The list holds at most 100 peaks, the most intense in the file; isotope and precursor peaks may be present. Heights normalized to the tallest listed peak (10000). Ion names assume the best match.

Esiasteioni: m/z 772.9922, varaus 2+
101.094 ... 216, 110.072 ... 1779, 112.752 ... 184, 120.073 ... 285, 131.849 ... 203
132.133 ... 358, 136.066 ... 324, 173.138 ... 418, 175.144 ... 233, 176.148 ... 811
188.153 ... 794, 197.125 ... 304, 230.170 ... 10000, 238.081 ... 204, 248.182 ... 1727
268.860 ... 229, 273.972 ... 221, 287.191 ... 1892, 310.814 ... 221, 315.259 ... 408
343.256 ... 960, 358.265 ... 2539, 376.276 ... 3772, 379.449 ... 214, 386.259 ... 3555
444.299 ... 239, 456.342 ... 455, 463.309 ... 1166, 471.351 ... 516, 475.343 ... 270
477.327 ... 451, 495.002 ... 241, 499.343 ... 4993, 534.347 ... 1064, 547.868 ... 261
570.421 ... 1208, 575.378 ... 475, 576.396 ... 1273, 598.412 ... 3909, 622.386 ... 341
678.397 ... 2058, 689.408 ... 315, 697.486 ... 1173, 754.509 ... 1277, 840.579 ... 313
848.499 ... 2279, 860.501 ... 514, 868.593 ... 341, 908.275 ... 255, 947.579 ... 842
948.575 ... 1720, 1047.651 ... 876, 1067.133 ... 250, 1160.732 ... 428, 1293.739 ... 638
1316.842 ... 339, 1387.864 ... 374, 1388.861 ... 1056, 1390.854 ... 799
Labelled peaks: 376.276 [y1 +K[TMT6plex]], 477.327 [y2 +T], 534.347 [y3 +G], 678.397 [y5 +GS], 848.499 [y7 +GI], 947.579 [y8 +V], 287.191 [b1 +[TMT6plex]-G], 386.259 [b2 +V], 499.343 [b3 +L], 598.412 [b4 +V], 697.486 [b5 +V], 754.509 [b6 +G], 358.265 [a2], 471.351 [a3], 570.421 [a4], 230.170 [tag ion]
Rank 1: [TMT6plex]-GVLVVGIGSGTK[TMT6plex]
Confidence: high
Other possibilities: none close
Molecular formula: C64[13C]8H127N15[15N]2O19
Calculated monoisotopic mass: 1543.9703 Da
Intensity explained: 64%
Cleavages seen: 10 of 11
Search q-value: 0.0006
Organism: Homo sapiens

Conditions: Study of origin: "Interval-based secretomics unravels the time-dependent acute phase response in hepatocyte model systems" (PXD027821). Species of origin: Homo sapiens. Conditions of this sample: material: secretome (cell culture supernatant). Digestion: trypsin. Measured on Q Exactive.